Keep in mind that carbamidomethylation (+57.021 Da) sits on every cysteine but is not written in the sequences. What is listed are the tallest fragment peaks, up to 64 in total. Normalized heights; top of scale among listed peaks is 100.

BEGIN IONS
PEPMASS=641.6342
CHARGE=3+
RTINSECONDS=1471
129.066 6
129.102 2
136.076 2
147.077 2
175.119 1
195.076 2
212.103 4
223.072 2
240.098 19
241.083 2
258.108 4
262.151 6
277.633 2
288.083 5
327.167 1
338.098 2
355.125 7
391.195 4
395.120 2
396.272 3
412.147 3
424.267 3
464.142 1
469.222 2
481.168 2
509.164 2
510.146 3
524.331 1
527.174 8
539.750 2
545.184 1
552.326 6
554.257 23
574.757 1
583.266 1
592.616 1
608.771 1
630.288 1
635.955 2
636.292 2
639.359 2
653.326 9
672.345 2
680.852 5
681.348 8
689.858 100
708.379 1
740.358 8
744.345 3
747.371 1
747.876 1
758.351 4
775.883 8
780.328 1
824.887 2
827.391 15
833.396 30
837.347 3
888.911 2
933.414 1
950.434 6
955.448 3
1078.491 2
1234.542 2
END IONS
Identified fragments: {"689.858": "y12^2", "833.396": "y15^2", "554.257": "y4", "240.098": "b2-18", "827.391": "y7", "653.326": "y5", "740.358": "y6", "527.174": "b5-18", "681.348": "y12-17^2", "775.883": "y14^2", "355.125": "b3-18", "552.326": "int(PRGLQ)", "262.151": "y2", "950.434": "b9-18", "288.083": "int(DGD)", "680.852": "y12-18^2", "258.108": "b2", "391.195": "y3", "412.147": "b4-18", "955.448": "y8", "837.347": "b8-18", "424.267": "int(PRGL)", "636.292": "parent-17^3 M+1", "1078.491": "b10-18", "824.887": "y15-17^2", "241.083": "b2-17", "136.076": "imm Y", "469.222": "y8-18^2", "539.750": "b10-18^2", "888.911": "y16-17^2", "639.359": "int(PRGLQS)", "277.633": "y4^2", "635.955": "parent-17^3", "327.167": "y5^2", "545.184": "b5", "747.876": "y13^2 M+1", "175.119": "y1", "780.328": "b7-18", "583.266": "b11-18^2", "747.371": "y13^2"}
Candidate: EQDGDPRGLQSSVYESR
Confidence in the match: 0.99
Modified residues: none; Theoretical neutral mass: 1921.8766 Da; Precursor error: +2.2 ppm; Measured neutral mass: 1921.881 Da

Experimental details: Experimental condition: run type: standard. The method of fragmentation was HCD. Source: synthetic peptides.